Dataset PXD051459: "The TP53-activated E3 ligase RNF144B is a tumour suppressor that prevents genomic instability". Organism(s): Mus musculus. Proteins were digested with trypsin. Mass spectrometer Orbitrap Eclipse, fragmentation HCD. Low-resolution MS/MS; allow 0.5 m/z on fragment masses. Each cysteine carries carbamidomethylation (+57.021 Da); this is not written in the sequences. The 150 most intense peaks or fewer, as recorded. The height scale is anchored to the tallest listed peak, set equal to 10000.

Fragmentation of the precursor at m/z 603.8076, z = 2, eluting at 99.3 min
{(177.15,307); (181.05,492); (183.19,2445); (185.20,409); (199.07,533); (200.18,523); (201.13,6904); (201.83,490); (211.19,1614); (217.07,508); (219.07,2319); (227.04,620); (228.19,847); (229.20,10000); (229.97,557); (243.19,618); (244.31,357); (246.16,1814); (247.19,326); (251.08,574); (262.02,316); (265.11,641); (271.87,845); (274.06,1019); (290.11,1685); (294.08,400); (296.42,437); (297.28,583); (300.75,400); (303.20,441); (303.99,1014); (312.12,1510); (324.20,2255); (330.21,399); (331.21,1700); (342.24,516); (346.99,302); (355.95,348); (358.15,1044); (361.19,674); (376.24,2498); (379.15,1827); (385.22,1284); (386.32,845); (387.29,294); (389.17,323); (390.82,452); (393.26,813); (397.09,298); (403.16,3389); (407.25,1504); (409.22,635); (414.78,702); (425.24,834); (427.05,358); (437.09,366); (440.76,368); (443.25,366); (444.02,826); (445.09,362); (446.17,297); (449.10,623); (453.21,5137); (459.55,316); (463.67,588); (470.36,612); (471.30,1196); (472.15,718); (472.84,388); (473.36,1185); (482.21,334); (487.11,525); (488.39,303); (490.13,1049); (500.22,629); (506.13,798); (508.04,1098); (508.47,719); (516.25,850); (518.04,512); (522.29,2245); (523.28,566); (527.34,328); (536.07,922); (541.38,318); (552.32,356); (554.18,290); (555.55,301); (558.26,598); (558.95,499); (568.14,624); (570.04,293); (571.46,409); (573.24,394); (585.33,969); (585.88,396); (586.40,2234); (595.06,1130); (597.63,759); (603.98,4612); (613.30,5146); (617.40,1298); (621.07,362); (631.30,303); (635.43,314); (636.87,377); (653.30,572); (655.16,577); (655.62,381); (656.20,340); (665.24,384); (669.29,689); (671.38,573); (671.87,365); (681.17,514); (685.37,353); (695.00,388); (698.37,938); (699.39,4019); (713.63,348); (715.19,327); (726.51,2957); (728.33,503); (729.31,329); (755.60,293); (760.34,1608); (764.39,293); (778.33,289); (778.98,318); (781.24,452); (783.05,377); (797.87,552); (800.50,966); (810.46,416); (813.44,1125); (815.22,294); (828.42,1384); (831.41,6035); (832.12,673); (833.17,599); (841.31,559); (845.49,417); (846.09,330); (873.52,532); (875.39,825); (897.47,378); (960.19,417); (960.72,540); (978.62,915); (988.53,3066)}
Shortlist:
- DLFPLLECLS 99%
Modified residues: only the fixed ones
Elemental formula: C55H87N11O17S
Backbone bonds with an ion: 7 of 9
Observed mass: 1205.601 Da
Cleavage: one end was not made by the enzyme
Order not shown by the fragments: D1-L2, L9-S10
Ion assignments: 219.07 -> y2, 379.15 -> y3, 508.04 -> y4, 831.41 -> y7, 978.62 -> y8, 229.20 -> b2, 376.24 -> b3, 473.36 -> b4, 586.40 -> b5, 699.39 -> b6, 828.42 -> b7, 988.53 -> b8, 490.13 -> y4-H2O, 813.44 -> y7-H2O, 211.19 -> b2-H2O, 358.15 -> b3-H2O, 810.46 -> b7-H2O, 201.13 -> a2, 595.06 -> precursor-H2O^2